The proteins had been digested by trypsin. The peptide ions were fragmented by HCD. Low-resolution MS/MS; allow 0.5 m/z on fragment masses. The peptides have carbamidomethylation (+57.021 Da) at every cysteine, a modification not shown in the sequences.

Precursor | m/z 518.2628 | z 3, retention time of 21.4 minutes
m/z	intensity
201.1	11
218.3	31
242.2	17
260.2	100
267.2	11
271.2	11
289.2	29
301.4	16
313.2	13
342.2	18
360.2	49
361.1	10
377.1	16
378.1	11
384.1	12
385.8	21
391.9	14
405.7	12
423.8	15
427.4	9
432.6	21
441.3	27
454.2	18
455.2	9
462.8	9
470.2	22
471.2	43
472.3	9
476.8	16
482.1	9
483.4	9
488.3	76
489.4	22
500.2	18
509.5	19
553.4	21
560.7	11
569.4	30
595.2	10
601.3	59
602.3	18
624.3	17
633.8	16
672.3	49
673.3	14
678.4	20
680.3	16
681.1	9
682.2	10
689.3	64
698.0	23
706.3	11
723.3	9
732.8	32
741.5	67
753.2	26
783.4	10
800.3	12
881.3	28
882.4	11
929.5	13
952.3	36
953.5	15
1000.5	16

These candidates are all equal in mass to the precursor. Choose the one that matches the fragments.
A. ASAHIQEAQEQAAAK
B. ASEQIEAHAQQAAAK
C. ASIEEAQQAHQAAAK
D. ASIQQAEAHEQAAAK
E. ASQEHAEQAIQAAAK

(E)
For the b and y ions, the match counts are 6 for A, 8 for B, 10 for C, 7 for D and 22 for E.

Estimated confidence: 99%
Fragment matches:
218.3  y2 +AK
289.2  y3 +A
360.2  y4 +A
488.3  y5 +Q
601.3  y6 +I
672.3  y7 +A
929.5  y9 +EQ
1000.5  y10 +A
569.4  y11++ +H
633.8  y12++ +E
698.0  y13++ +Q
741.5  y14++ +S
753.2  b7
377.1  b7++
881.3  b8 +Q
441.3  b8++
952.3  b9 +A
476.8  b9++
342.2  y4-H2O
470.2  y5-H2O
471.2  y5-NH3
783.4  y8-NH3
361.1  y4 isotope
472.3  y5-NH3 isotope
489.4  y5 isotope
602.3  y6 isotope
673.3  y7 isotope
882.4  b8 isotope
953.5  b9 isotope